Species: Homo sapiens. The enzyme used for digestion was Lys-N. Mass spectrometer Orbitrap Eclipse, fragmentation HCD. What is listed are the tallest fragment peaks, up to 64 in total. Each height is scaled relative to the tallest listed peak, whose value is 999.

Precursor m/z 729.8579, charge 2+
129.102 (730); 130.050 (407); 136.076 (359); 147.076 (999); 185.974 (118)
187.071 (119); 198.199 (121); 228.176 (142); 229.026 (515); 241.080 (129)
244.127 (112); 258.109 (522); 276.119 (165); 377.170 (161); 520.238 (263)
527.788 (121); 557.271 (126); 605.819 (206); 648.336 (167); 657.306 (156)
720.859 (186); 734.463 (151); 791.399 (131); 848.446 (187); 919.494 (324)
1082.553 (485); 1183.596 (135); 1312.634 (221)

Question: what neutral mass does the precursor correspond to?
In daltons, 1457.701, from (m/z − 1.00728) × 2.

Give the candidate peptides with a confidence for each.
KFEDKTVAYTEQ (confident)

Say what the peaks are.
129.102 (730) none; 130.050 (407) y1-NH3+; 136.076 (359) immonium Y; 147.076 (999) y1+; 185.974 (118) none
187.071 (119) none; 198.199 (121) none; 228.176 (142) none; 229.026 (515) none; 241.080 (129) none
244.127 (112) internal DK; 258.109 (522) y2-H2O+; 276.119 (165) y2+; 377.170 (161) y3+; 520.238 (263) b4+
527.788 (121) none; 557.271 (126) none; 605.819 (206) none; 648.336 (167) b5+; 657.306 (156) y11-NH3++
720.859 (186) parent-H2O++; 734.463 (151) none; 791.399 (131) none; 848.446 (187) b7+; 919.494 (324) b8+
1082.553 (485) b9+; 1183.596 (135) b10+; 1312.634 (221) b11+

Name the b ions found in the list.
b4, b5, b7, b8, b9, b10 and b11.